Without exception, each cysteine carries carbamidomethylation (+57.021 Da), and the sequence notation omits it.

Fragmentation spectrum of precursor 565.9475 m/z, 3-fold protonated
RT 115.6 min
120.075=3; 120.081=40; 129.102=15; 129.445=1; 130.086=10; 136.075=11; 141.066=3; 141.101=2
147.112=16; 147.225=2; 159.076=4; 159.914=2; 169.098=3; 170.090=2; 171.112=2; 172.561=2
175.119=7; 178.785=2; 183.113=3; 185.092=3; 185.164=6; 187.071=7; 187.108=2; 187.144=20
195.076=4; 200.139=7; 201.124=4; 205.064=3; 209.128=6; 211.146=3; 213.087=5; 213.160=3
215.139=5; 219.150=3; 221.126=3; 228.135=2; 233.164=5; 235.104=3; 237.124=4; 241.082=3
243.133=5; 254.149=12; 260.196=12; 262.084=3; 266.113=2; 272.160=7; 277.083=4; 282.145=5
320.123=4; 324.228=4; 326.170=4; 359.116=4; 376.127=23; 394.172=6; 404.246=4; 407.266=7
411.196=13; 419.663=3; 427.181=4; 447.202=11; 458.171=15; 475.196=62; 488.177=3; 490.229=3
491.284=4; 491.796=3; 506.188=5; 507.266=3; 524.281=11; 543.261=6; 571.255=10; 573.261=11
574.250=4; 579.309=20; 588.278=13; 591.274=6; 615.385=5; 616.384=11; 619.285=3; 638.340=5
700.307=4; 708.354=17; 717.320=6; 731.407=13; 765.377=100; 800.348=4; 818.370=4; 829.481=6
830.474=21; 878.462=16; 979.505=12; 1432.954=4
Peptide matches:
#1 M(ox)GGNVLETLGEGDFIK (confidence 99%)
Chemical formula: C73H118N18O26S; Calculated monoisotopic mass: 1694.8185 Da; Error: +1.3 ppm; Share of listed intensity explained: 67%; Backbone bonds with an ion: 13 of 15; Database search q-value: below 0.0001; Measured neutral mass: 1694.821 Da; Residues whose order the peaks leave open: M1-G2, G12-D13
Fragment assignments: immonium F = 120.08; y1-H2O = 129.10; y1-NH3 = 130.09; b2-CH4SO = 141.07; y1 = 147.11; GE-CO internal = 159.08; LG internal = 171.11; VL-CO internal = 185.16; GE internal = 187.07; TL-CO internal = 187.14; b2 = 205.06; VL internal = 213.16; TL internal = 215.14; LE internal = 243.13; TLG-H2O internal = 254.15; y2 = 260.20; b3 = 262.08; TLG internal = 272.16; GDF internal = 320.12; GEGD internal = 359.12; b4 = 376.13; y3 = 407.27; b5-CH4SO = 411.20; a5 = 447.20; b5-NH3 = 458.17; b5 = 475.20; b6-CH4SO = 524.28; b6-NH3 = 571.26; y5 = 579.31; b6 = 588.28; y6 = 708.35; b7 = 717.32; y7 = 765.38; b8 = 818.37; y8 = 878.46; y9 = 979.51

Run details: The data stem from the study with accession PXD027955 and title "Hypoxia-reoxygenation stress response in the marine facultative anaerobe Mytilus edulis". Origin (species): Mytilus edulis. The proteins had been digested by trypsin. Acquired on Q Exactive.